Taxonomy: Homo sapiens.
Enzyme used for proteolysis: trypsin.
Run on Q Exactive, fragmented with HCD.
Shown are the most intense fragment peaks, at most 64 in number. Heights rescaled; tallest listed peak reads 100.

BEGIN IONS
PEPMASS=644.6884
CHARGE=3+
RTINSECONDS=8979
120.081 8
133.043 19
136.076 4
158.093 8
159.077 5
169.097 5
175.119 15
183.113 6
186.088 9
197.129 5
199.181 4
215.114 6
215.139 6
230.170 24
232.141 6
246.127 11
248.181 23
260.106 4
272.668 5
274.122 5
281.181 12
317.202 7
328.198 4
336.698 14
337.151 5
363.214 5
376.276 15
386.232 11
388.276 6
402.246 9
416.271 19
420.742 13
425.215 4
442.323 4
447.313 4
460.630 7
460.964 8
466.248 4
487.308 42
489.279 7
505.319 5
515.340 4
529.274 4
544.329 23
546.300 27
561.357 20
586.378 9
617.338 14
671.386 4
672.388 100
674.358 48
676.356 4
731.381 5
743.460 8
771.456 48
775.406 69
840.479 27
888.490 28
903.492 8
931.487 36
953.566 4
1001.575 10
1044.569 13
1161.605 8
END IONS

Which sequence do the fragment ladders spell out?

Precursor at m/z 644.6884 and 3+, hence neutral mass 1931.043 Da.

y ladder (C-terminus first), start = water + proton (19.018):
y1 175.119: +156.101 = R
y2 232.141: +57.022 = G
y4 402.246: +170.105 = tentatively A + V, or G + L/I, order unknown
y5 489.279: +87.033 = S
y6 546.300: +57.021 = G
y7 617.338: +71.038 = A
y8 674.358: +57.020 = G
y9 775.406: +101.048 = T
y10 888.490: +113.084 = L/I
y11 1001.575: +113.085 = L/I
y12 1161.605: +160.030 = C(+57.02)
Last y ion to MH+: 770.45 = residues left unassigned

b series (read from the N-terminus; start 1.007, a proton):
b1 317.202: +316.195 = S with the terminal +229.16
b2 416.271: +99.069 = V
b3 487.308: +71.037 = A
b4 544.329: +57.021 = G
b5 672.388: +128.059 = Q
b6 771.456: +99.068 = V
b7 931.487: +160.031 = C(+57.02)
b8 1044.569: +113.082 = L/I

Together the steps give [TMT6plex]-SVAGQVC[Carbamidomethyl]LLTGAGS[gap 170.105]GR, with each open stretch written as its mass. Each L may be isoleucine.

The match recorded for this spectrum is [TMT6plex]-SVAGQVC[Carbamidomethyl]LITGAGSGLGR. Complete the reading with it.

GL weighs 170.106, for the gap of 170.105.
The whole peptide comes to 1931.046 Da, against 1931.043 measured.

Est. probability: 0.99
Assigned peaks: 133.043 immonium C(cam) | 158.093 y1-NH3 | 159.077 internal-TG | 175.119 y1 | 186.088 internal-GQ | 197.129 internal-IT-H2O | 215.114 y2-NH3 | 215.139 internal-IT | 230.170 intact tag | 232.141 y2 | 246.127 internal-C[Carbamidomethyl]L-CO | 260.106 internal-VC[Carbamidomethyl] | 274.122 internal-C[Carbamidomethyl]L | 317.202 b1 | 328.198 y3-NH3 | 388.276 a2 | 402.246 y4 | 416.271 b2 | 487.308 b3 | 489.279 y5 | 529.274 y6-NH3 | 544.329 b4 | 546.300 y6 | 617.338 y7 | 672.388 b5 | 674.358 y8 | 743.460 a6 | 771.456 b6 | 775.406 y9 | 888.490 y10 | 903.492 a7 | 931.487 b7 | 1001.575 y11 | 1044.569 b8 | 1161.605 y12